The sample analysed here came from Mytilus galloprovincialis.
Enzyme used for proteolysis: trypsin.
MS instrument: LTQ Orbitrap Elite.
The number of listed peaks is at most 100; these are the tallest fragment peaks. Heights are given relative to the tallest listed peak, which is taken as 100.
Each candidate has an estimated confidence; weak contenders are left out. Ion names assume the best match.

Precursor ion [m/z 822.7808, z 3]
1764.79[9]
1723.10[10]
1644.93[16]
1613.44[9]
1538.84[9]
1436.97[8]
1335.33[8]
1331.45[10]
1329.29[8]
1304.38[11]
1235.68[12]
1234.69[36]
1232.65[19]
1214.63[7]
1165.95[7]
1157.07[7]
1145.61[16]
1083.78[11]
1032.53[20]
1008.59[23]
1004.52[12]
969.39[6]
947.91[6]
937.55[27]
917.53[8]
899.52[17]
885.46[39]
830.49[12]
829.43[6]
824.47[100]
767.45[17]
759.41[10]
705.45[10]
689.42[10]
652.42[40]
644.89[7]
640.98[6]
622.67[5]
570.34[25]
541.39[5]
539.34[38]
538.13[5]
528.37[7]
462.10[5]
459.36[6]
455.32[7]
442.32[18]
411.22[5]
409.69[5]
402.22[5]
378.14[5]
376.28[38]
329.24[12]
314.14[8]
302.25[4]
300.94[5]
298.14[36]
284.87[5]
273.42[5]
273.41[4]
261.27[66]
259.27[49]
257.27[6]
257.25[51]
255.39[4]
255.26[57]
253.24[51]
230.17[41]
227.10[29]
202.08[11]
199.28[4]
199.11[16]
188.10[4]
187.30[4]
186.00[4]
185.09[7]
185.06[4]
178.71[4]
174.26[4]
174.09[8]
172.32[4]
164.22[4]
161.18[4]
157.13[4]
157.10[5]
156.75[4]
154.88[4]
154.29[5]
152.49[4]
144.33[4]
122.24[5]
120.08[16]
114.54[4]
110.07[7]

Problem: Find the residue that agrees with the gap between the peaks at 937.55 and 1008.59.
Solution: Gap: 71.04 | Match: alanine (A) | Residue mass: 71.04

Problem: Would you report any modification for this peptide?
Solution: Yes, the peptide has a TMT 6/10/11-plex tag on K5 and a TMT 6/10/11-plex tag on K18.

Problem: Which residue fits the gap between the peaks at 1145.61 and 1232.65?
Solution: Between the peaks lies a gap of 87.04, matching serine (S), for which the residue mass is 87.03.

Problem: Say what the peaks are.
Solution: F immonium 120.08; a(2) 174.09; b(2)-NH3 185.06; b(2) 202.08; whole tag 230.17; int PEA 298.14; int SPE 314.14; y(1) 376.28; int PEAL 411.22; y(2) 539.34; int PK[TMT6plex]D 570.34; y(3) 652.42; y(4) 767.45; y(5) 824.47; int PK[TMT6plex]DFL 830.49; b(6) 885.46; int PK[TMT6plex]DFLS 917.53; y(6) 937.55; y(7) 1008.59; b(7) 1032.53; b(8) 1145.61; b(9)-H2O 1214.63; b(9) 1232.65; y(9) 1234.69

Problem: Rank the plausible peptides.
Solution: NSNPK[TMT6plex]DFLSPEALGDLYK[TMT6plex]
Conf.: secure